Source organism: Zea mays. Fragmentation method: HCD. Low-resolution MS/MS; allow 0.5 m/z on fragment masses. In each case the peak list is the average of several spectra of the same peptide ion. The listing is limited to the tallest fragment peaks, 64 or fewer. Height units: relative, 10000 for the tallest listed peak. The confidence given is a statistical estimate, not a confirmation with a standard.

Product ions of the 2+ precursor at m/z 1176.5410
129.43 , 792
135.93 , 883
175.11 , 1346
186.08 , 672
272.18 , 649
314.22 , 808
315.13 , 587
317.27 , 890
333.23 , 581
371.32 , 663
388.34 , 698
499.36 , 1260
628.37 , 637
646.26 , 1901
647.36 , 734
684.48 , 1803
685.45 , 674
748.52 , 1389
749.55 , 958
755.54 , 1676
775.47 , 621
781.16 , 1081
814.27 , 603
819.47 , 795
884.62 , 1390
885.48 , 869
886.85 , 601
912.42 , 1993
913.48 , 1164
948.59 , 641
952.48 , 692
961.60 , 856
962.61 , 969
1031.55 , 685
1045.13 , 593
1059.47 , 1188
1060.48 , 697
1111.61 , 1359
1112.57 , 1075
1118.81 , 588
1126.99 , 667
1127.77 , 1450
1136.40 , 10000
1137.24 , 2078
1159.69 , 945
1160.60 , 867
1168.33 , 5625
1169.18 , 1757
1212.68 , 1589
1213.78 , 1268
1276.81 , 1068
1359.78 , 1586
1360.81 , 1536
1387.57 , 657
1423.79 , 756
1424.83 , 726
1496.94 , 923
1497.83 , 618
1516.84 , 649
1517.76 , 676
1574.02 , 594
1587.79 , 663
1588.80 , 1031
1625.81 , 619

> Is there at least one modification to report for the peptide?
Yes. Modification list: oxidation on M20.

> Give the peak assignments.
175.11 (y1), 314.22 (b3-NH3), 371.32 (b4-NH3), 388.34 (b4), 499.36 (b5-NH3), 646.26 (b6-NH3), 647.36 (b6-NH3 M+1), 748.52 (y6), 775.47 (b7-NH3), 781.16 (y14^2+), 819.47 (y7), 912.42 (b8-NH3), 913.48 (b8-NH3 M+1), 948.59 (y8), 1059.47 (b9-NH3), 1060.48 (b9-NH3 M+1), 1118.81 (y10), 1159.69 (b10-H2O), 1276.81 (y12), 1387.57 (b13-NH3), 1423.79 (y13), 1424.83 (y13 M+1), 1516.84 (b14-NH3), 1517.76 (b14-NH3 M+1), 1587.79 (b15-NH3)

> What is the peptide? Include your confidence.
  QAMGQFEHFTGGIEAPESLM(ox)R - 99%